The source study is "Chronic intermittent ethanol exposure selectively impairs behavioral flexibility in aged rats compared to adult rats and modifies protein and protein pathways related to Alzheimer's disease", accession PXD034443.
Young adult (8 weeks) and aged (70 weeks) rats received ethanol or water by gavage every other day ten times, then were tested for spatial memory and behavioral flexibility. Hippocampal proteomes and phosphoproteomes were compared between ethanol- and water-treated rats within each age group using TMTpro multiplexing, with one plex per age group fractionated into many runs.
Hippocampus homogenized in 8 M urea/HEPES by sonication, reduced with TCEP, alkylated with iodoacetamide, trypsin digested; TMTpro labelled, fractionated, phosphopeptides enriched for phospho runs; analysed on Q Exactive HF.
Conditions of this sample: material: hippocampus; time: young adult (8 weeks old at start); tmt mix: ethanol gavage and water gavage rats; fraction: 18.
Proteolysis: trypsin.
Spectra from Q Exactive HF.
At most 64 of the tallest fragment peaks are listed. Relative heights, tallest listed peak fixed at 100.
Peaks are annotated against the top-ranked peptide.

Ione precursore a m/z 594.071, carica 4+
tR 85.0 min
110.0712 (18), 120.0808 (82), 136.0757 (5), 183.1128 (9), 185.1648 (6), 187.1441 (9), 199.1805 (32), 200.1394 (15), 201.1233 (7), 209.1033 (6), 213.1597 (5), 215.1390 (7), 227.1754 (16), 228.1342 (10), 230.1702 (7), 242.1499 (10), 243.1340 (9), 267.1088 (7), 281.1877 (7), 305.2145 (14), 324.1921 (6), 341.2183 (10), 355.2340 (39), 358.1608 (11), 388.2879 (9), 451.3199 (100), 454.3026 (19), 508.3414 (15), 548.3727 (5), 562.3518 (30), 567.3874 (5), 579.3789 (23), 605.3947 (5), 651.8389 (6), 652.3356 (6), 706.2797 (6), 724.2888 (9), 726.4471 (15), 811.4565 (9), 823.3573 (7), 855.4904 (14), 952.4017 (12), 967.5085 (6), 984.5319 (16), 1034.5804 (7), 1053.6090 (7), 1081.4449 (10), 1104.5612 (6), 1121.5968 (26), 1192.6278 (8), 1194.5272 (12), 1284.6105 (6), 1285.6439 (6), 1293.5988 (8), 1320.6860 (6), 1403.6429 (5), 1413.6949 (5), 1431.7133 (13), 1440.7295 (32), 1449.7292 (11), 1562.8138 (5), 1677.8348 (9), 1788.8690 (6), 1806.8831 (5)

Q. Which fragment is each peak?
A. 110.0712 [immonium H] | 120.0808 [immonium F] | 185.1648 [int VL-CO] | 199.1805 [a2+] | 200.1394 [int QV-CO] | 209.1033 [int AH] | 213.1597 [int VL] | 215.1390 [int LE-CO] | 227.1754 [b2+] | 228.1342 [int QV] | 242.1499 [int LQ] | 243.1340 [int LE] | 267.1088 [int HE] | 305.2145 [whole tag] | 341.2183 [int LQV] | 355.2340 [b3+] | 358.1608 [int LED] | 451.3199 [y1+] | 454.3026 [b4+] | 562.3518 [y2-NH3+] | 567.3874 [b5+] | 579.3789 [y2+] | 651.8389 [y8-H2O++] | 652.3356 [y8-NH3++] | 726.4471 [y3+] | 811.4565 [b7+] | 855.4904 [y4+] | 967.5085 [y5-NH3+] | 984.5319 [y5+] | 1104.5612 [y6-NH3+] | 1121.5968 [y6+] | 1192.6278 [y7+] | 1320.6860 [y8+] | 1431.7133 [y9-H2O+] | 1449.7292 [y9+] | 1562.8138 [y10+] | 1677.8348 [y11+] | 1788.8690 [y12-H2O+] | 1806.8831 [y12+]

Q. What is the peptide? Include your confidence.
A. LLQVLEDLEQAHEEFQK[TMTpro]
Chance of being right: 0.99

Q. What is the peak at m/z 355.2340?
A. Identity of m/z 355.2340: b3+ - the first 3 residues (LLQ), charge 1+.

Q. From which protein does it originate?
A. RAS protein activator like 1 (Rasal1, D3ZHY9), residues 783 to 799.